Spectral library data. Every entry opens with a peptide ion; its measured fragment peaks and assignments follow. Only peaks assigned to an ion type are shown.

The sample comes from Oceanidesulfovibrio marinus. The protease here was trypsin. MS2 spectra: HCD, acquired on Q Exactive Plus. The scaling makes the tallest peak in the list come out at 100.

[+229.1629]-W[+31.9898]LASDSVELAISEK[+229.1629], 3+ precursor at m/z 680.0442
102.055	18	imm(E)
159.091	27	imm(W)
230.170	37	whole tag
376.275	70	y1
448.238	15	b1
505.317	40	y2
592.349	100	y3
632.362	14	b3
705.433	43	y4
776.471	22	y5
834.418	12	b5
903.439	20	b6-H2O
921.451	20	b6
1020.520	13	b7
1149.562	39	b8
Assignment confidence: 0.90